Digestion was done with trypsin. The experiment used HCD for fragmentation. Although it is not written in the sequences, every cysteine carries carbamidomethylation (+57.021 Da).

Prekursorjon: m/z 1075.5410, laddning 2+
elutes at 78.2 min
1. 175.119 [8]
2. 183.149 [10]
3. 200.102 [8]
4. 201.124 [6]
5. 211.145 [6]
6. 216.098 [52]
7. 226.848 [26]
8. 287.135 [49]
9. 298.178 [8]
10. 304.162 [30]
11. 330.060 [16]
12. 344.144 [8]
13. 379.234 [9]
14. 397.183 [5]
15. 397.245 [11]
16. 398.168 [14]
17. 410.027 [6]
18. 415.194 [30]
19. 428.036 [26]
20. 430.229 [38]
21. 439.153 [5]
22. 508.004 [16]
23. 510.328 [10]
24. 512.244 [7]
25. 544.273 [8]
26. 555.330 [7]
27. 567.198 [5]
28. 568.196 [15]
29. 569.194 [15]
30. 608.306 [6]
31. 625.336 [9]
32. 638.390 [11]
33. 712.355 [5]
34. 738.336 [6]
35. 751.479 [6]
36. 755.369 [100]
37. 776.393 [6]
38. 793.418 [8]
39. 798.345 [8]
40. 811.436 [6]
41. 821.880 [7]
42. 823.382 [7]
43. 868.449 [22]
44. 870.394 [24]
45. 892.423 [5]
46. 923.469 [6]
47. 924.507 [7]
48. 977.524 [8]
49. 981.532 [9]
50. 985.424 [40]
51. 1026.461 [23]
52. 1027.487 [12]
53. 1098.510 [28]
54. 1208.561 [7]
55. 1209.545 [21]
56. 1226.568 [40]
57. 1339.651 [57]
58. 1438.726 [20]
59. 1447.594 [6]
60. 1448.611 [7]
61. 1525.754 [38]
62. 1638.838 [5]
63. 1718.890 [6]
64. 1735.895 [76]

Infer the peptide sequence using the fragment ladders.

Precursor m/z 1075.5410 at 2+ works out to 2149.067 Da neutral mass.

Beginning at water plus a proton (19.018), read the y ions from the C-terminus:
y? 430.229: +411.211 = an open gap
y? 544.273: +114.044 = N
y? 755.369: +211.096 = maybe N + P; order not shown
y? 870.394: +115.025 = D
y? 985.424: +115.030 = D
y? 1098.510: +113.086 = L/I
y? 1226.568: +128.058 = Q
y? 1339.651: +113.083 = L/I
y? 1438.726: +99.075 = V
y? 1525.754: +87.028 = S
y? 1638.838: +113.084 = L/I
y? 1735.895: +97.057 = P
Between the last y ion and the whole peptide (MH+): 414.18 = an open gap

b ladder, read from the N-terminal end, beginning with a proton (1.007):
b2 216.098: +215.091 = maybe N + T, or Q + S; order not shown
b3 287.135: +71.037 = A
b4 415.194: +128.059 = Q
b5 512.244: +97.050 = P
b6 625.336: +113.092 = L/I
b7 712.355: +87.019 = S
b8 811.436: +99.081 = V
b9 924.507: +113.071 = L/I

These steps get as far as {215.091}AQPLSVLQLDD{211.096}N{411.211}, leaving the gaps open. L is written for L/I.

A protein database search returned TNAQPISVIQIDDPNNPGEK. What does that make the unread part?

215.091 = TN (calculated 215.091)
211.096 = PN (calculated 211.096)
411.211 = PGEK (calculated 411.212)
The whole peptide comes to 2149.065 Da, against 2149.067 measured.

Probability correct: 99%
Fragment ions: 430.229 (y4), 544.273 (y5), 755.369 (y7), 870.394 (y8), 985.424 (y9), 1098.510 (y10), 1226.568 (y11), 1339.651 (y12), 1438.726 (y13), 1525.754 (y14), 1638.838 (y15), 1735.895 (y16), 868.449 (y16 2+), 216.098 (b2), 287.135 (b3), 415.194 (b4), 512.244 (b5), 625.336 (b6), 712.355 (b7), 811.436 (b8), 924.507 (b9), 738.336 (y7-NH3), 1208.561 (y11-H2O), 1209.545 (y11-NH3), 923.469 (y17-H2O 2+), 397.183 (b4-H2O), 398.168 (b4-NH3), 608.306 (b6-NH3), 793.418 (b8-H2O), 183.149 (internal PI-CO), 200.102 (internal AQ), 201.124 (internal IS), 211.145 (internal PI), 298.178 (internal PIS), 344.144 (internal IDD), 397.245 (internal PISV), 510.328 (internal PISVI), 638.390 (internal PISVIQ)